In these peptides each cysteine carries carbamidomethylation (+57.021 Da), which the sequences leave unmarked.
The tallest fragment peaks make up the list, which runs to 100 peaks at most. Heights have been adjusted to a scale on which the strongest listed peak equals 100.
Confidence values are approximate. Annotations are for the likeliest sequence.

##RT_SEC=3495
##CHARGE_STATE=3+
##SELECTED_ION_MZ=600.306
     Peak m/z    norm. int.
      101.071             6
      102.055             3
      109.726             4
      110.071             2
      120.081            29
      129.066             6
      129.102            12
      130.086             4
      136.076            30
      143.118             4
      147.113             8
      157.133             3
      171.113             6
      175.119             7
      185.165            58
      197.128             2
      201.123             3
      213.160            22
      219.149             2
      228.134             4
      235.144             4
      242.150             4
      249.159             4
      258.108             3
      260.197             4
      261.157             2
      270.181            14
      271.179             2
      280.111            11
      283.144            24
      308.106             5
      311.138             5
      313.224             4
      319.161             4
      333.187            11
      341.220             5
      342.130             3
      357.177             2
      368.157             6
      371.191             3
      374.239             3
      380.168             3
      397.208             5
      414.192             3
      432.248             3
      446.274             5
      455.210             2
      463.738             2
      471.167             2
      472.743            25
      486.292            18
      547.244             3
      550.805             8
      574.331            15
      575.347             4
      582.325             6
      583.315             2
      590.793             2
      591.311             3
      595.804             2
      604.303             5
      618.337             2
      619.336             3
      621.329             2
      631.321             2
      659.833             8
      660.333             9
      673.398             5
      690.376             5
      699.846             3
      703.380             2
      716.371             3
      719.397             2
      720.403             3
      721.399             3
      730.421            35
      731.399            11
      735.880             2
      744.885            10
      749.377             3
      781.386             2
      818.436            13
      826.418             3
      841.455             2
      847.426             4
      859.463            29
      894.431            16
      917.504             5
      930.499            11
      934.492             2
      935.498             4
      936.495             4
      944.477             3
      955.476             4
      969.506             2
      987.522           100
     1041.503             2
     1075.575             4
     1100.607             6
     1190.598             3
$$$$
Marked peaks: 147.113 -> y1, 575.347 -> y5, 690.376 -> y6, 818.436 -> y8, 917.504 -> y9, 1075.575 -> y11, 1190.598 -> y12, 595.804 -> y12 2+, 631.321 -> y13 2+, 659.833 -> y14 2+, 716.371 -> y15 2+, 744.885 -> y16 2+, 826.418 -> y17 2+, 311.138 -> b2, 368.157 -> b3, 129.102 -> y1-H2O, 130.086 -> y1-NH3, 735.880 -> y16-H2O 2+, 283.144 -> a2, 228.134 -> GLG internal, 242.150 -> LGA internal, 357.177 -> LGAD internal, 120.081 -> immonium F, 136.076 -> immonium Y, 660.333 -> y14 2+ 13C
Peptide candidates:
  FYGLGADGTVGAN[Deamidated]KNSVK	high, 85%
  FYGLGADGTVGANKN[Deamidated]SVK	very low, 10%
The fragments leave the site open.
Chemical formula: C79H123N21O27 | Theoretical neutral mass: 1797.8897 Da | Intensity explained: 25% | Cleavages seen: 12 of 17 | Observed mass: 1797.896 Da | Residues the ladder does not order: G8-T9, G11-A12, K14-V17

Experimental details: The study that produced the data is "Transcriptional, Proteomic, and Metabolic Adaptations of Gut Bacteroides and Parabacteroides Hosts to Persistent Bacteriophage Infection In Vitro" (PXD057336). Proteins were subjected to digestion with trypsin. The instrument in this experiment was Orbitrap Exploris 480; ions were fragmented by HCD.